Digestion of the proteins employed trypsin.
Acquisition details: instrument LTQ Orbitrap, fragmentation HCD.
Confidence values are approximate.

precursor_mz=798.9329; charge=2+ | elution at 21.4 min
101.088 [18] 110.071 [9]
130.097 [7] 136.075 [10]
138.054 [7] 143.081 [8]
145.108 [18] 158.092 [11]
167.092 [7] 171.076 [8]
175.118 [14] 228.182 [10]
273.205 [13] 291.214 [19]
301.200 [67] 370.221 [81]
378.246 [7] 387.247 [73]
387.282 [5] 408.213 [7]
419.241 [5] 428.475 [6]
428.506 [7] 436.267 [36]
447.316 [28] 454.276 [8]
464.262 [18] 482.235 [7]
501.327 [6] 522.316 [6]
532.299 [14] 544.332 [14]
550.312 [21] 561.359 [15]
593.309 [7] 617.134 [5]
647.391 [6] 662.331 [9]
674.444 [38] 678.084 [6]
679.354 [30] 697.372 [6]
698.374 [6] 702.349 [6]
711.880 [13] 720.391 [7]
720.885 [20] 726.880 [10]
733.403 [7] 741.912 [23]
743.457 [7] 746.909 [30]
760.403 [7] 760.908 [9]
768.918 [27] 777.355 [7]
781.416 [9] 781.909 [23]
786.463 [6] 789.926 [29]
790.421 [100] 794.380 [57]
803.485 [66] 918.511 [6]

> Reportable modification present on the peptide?
Yes, the peptide carries an iTRAQ 4-plex tag on K2 and an iTRAQ 4-plex tag on K9.

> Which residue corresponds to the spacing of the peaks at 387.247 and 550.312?
Difference 163.065, in line with tyrosine (Y) (residue mass 163.063).

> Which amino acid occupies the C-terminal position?
It is arginine (R).

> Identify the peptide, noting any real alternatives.
  NK[+144.1021]YEDEINK[+144.1021]R, probability 0.99

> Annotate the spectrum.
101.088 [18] [?] 110.071 [9] [?]
130.097 [7] [?] 136.075 [10] [imm. Y]
138.054 [7] [?] 143.081 [8] [?]
145.108 [18] [cleaved tag] 158.092 [11] [y_1-NH3+]
167.092 [7] [?] 171.076 [8] [?]
175.118 [14] [y_1+] 228.182 [10] [?]
273.205 [13] [?] 291.214 [19] [?]
301.200 [67] [?] 370.221 [81] [b_2-NH3+]
378.246 [7] [?] 387.247 [73] [b_2+]
387.282 [5] [?] 408.213 [7] [?]
419.241 [5] [?] 428.475 [6] [?]
428.506 [7] [?] 436.267 [36] [K[+144.1021]Y internal]
447.316 [28] [y_2+] 454.276 [8] [?]
464.262 [18] [?] 482.235 [7] [?]
501.327 [6] [?] 522.316 [6] [a_3+]
532.299 [14] [b_3-H2O+] 544.332 [14] [y_3-NH3+]
550.312 [21] [b_3+] 561.359 [15] [y_3+]
593.309 [7] [?] 617.134 [5] [?]
647.391 [6] [?] 662.331 [9] [b_4-NH3+]
674.444 [38] [y_4+] 678.084 [6] [?]
679.354 [30] [b_4+] 697.372 [6] [?]
698.374 [6] [?] 702.349 [6] [?]
711.880 [13] [b_9++] 720.391 [7] [?]
720.885 [20] [?] 726.880 [10] [?]
733.403 [7] [y_9-NH3++] 741.912 [23] [y_9++]
743.457 [7] [?] 746.909 [30] [?]
760.403 [7] [?] 760.908 [9] [?]
768.918 [27] [?] 777.355 [7] [b_5-NH3+]
781.416 [9] [?] 781.909 [23] [?]
786.463 [6] [y_5-NH3+] 789.926 [29] [precursor-H2O++]
790.421 [100] [precursor-NH3++] 794.380 [57] [b_5+]
803.485 [66] [y_5+] 918.511 [6] [y_6+]